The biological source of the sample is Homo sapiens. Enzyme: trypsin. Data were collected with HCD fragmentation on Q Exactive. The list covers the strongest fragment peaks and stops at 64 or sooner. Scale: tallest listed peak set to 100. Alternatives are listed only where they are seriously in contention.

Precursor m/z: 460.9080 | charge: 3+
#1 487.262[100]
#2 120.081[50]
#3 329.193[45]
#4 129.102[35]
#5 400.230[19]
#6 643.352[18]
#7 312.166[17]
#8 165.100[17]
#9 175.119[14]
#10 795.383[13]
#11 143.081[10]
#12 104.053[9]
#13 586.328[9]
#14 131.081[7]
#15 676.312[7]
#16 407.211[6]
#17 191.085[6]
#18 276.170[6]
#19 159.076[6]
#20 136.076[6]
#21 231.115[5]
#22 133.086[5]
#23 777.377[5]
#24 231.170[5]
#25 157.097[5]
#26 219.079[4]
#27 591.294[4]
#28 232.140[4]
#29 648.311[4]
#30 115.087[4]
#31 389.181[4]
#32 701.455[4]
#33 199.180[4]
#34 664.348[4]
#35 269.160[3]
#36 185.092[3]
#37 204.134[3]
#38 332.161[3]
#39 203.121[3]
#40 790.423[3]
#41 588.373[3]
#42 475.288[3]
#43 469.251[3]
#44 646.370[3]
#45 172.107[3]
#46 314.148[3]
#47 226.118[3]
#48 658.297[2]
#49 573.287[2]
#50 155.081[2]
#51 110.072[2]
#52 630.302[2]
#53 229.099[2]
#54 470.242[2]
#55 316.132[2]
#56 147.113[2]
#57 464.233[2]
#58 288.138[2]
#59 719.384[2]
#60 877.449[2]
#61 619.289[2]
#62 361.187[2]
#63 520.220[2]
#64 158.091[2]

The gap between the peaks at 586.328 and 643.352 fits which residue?
The two peaks differ by 57.024; this matches glycine (G), residue mass 57.021.

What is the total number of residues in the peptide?
Number of residues: 13.

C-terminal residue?
Arginine, symbol R.

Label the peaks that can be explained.
immonium M (104.053), immonium F (120.081), internal-GV-CO (129.102), internal-SA-CO (131.081), internal-PG (155.081), internal-GV (157.097), y1-NH3 (158.091), internal-SA (159.076), y3 2+ (165.100), y1 (175.119), internal-PS (185.092), internal-APG (226.118), internal-MP (229.099), y2 (232.140), b2 (276.170), y3-NH3 (312.166), internal-PSF-H2O (314.148), internal-MPS (316.132), y3 (329.193), internal-PSF (332.161), internal-PSFG (389.181), y4 (400.230), b3 (407.211), y5-H2O (469.251), y5 (487.262), b5-H2O (573.287), y6 (586.328), b5 (591.294), y7 (643.352), b7-H2O (777.377), y8 (790.423), b7 (795.383), y9 (877.449)

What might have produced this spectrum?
{"FKMPSFGVSAPGR": "99%"}